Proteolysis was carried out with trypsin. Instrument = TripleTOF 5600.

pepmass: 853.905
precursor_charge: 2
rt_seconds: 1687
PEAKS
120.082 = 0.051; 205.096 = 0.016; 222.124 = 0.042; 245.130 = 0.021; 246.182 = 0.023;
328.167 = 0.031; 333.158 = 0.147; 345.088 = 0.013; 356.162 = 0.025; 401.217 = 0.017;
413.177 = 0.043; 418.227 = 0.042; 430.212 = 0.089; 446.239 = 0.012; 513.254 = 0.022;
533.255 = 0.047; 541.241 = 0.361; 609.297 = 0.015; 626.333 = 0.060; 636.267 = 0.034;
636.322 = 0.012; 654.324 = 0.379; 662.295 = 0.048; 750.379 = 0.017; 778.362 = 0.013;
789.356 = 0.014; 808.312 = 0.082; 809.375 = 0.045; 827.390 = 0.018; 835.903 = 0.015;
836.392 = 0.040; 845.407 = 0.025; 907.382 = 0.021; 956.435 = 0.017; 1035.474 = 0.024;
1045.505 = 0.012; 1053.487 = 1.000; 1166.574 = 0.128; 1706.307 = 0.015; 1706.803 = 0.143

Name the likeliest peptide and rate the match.
[Gln->pyro-Glu]-QPFGQIPFFEDGDVK 99%

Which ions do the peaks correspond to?
ion	m/z
y9	1053.487
b6	654.324
b5	541.241
internal FGQ	333.158
prec	1706.803
y10	1166.574
a6	626.333
F immonium	120.082
y6	662.295
y5	533.255
y7	809.375
b4	413.177
y4	418.227
internal PFFED	636.267
a3	328.167
prec-NH3++	845.407
b3	356.162
y9-H2O	1035.474
y2	246.182
internal PF	245.130
y8	956.435
internal FG	205.096
b9	1045.505
b6-H2O	636.322
internal FGQI	446.239

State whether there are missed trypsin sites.
None.